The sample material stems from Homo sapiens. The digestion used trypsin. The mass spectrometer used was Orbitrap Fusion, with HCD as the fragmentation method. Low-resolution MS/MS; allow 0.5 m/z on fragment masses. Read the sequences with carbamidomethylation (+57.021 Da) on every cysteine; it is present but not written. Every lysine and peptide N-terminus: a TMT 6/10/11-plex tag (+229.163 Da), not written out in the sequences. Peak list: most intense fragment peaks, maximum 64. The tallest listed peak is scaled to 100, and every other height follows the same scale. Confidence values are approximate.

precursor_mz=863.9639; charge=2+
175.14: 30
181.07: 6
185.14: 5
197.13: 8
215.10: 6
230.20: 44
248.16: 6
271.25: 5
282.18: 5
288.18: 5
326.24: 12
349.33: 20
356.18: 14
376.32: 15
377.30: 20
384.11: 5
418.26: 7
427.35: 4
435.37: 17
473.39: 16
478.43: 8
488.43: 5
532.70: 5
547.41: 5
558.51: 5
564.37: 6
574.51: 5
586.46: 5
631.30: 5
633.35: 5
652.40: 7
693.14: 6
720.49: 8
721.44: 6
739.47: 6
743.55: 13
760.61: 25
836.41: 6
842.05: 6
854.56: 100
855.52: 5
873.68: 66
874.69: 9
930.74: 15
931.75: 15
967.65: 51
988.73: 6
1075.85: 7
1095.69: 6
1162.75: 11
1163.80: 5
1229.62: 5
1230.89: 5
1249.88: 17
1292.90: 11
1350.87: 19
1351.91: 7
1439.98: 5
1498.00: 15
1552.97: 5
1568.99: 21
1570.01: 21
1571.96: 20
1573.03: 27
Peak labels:
m/z 175.14: y1
m/z 271.25: y2-NH3
m/z 349.33: a1
m/z 377.30: b1
m/z 435.37: y3
m/z 478.43: b2
m/z 564.37: y4
m/z 652.40: b4
m/z 739.47: b5
m/z 743.55: y6-NH3
m/z 760.61: y6
m/z 836.41: b6-H2O
m/z 854.56: b6
m/z 855.52: b6 M+1
m/z 873.68: y7
m/z 874.69: y7 M+1
m/z 967.65: b7
m/z 988.73: y8
m/z 1075.85: y9
m/z 1162.75: y10
m/z 1163.80: b9
m/z 1249.88: y11
m/z 1292.90: b10
m/z 1350.87: y12
m/z 1351.91: y12 M+1
m/z 1439.98: b11
m/z 1552.97: b12
Top candidate: FTSSSDIPVEFIR (prob. 0.99)
Monoisotopic mass: 1725.9140 Da
Precursor mass error: -0.5 ppm
Bonds covered: 11 of 12
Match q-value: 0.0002
Taxon: Homo sapiens
Neutral mass: 1725.913 Da